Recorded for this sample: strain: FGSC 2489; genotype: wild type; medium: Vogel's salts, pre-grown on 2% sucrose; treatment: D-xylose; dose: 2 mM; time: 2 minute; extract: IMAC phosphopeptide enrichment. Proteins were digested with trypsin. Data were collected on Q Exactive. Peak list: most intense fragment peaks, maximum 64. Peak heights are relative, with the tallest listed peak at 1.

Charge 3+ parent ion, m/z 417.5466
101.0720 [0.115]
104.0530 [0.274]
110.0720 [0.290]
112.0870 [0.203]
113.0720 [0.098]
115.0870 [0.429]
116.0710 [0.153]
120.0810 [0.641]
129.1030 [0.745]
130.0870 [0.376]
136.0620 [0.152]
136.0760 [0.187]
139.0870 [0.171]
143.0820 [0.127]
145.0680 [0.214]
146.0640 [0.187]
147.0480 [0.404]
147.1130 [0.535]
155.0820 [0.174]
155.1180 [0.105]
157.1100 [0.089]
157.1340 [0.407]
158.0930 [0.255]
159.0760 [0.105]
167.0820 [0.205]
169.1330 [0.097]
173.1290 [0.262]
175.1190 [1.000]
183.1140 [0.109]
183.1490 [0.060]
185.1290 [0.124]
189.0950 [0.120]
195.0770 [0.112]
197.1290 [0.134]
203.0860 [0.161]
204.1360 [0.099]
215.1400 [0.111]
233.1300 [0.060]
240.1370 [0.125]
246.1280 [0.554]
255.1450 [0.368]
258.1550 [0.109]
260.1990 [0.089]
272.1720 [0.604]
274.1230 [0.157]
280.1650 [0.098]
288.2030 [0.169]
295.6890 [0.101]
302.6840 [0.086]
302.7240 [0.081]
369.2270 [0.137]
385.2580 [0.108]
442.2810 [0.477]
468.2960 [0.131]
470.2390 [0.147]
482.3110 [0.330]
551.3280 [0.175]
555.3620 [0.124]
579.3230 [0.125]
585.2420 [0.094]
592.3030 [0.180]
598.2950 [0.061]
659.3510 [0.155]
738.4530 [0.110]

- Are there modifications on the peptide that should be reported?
  Yes, namely phosphorylation on T3.

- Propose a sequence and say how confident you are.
  RTT(ph)EQLGLPR
Reliability: 90%
Runners-up: RT(ph)TEQLGLPR, probability 10%

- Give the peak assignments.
  - 101.0720: Q immonium
- 112.0870: R-17 immonium
- 157.1100: y1-18
- 158.0930: y1-17
- 175.1190: y1
- 255.1450: y2-17
- 258.1550: b2
- 272.1720: y2
- 385.2580: y3
- 442.2810: y4
- 470.2390: b4-98
- 555.3620: y5
- 598.2950: b5-98

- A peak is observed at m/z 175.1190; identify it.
  m/z 175.1190 is identified as y1, representing the last residue (R), charge 1+.